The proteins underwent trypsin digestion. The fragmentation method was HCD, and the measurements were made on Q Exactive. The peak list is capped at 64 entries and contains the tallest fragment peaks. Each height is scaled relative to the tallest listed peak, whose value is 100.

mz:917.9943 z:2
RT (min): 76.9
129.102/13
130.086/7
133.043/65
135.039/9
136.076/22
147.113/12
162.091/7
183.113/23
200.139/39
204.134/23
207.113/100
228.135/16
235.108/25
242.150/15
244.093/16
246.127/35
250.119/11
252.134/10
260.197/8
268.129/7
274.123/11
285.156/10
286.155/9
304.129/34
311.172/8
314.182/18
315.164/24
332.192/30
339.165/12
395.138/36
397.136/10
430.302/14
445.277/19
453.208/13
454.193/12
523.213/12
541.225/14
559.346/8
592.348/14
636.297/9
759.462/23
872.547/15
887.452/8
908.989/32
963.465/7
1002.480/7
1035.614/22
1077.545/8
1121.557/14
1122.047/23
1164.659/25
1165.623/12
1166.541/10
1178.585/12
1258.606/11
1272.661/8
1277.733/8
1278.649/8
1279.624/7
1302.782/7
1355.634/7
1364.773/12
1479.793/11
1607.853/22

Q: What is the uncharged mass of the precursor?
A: Using (m/z − 1.00728) × 2, the mass is 1833.974 Da.

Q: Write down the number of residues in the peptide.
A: 17 residues.

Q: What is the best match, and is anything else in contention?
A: QVGADSLEYLSLEGLIK
Probability: 99%
Alternative assignments: none in contention

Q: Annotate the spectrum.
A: y1-H2O (129.102), y1-NH3 (130.086), Y immonium (136.076), y1 (147.113), a2 (200.139), b2 (228.135), internal-GAD (244.093), y2 (260.197), b3-NH3 (268.129), b3 (285.156), b4-NH3 (339.165), y4 (430.302), b5-H2O (453.208), b5-NH3 (454.193), b6-NH3 (541.225), y5 (559.346), y7 (759.462), y8 (872.547), parent-H2O^2 (908.989), y9 (1035.614), y10 (1164.659), y11 (1277.733), y12 (1364.773), y13 (1479.793), y15 (1607.853)

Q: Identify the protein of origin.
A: Amidophosphoribosyltransferase (PSYICH_LOCUS7445, A0A9P0G812), residues 486 to 502.

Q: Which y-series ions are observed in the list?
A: y1, y2, y4, y5, y7, y8, y9, y10, y11, y12, y13 and y15.

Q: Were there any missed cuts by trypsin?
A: It has none.

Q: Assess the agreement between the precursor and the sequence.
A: The deviation from the calculated m/z of 917.9935 is +0.9 ppm.